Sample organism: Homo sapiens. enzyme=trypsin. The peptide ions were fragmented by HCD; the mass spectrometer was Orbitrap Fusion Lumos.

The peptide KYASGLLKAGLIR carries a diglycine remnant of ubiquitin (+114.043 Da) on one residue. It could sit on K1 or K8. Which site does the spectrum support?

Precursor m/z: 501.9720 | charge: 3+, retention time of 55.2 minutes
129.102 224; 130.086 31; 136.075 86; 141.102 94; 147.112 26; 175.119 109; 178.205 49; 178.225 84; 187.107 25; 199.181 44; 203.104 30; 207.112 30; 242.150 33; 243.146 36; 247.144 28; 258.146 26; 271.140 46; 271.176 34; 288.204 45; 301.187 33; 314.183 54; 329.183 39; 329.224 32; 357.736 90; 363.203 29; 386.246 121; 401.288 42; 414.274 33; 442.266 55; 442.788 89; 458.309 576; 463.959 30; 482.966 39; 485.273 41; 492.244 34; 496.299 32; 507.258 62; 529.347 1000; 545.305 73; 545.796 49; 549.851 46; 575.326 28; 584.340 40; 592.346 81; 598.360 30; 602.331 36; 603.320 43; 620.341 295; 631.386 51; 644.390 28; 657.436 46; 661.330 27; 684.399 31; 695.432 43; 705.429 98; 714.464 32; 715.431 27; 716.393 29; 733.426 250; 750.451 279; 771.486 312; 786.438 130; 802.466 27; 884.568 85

KYASGLLK[GG]AGLIR, with K8 as the site. Fits K8, not K1: b6 at 620.341, b7 at 733.426 and y6 at 771.486.

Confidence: 0.99
What each peak is: Imm-Y = 136.08, y1 = 175.12, internal-AGL = 242.15, internal-SGL = 258.15, y2-NH3 = 271.18, y2 = 288.20, internal-K[GG]A = 314.18, internal-ASGL = 329.18, b3 = 363.20, y6²⁺ = 386.25, y3 = 401.29, y7²⁺ = 442.79, y4 = 458.31, precursor-NH3³⁺ = 496.30, b5 = 507.26, y5 = 529.35, a6 = 592.35, y11-NH3²⁺ = 598.36, b6-H2O = 602.33, b6-NH3 = 603.32, b6 = 620.34, a7 = 705.43, b7-NH3 = 716.39, b7 = 733.43, y6 = 771.49, y7 = 884.57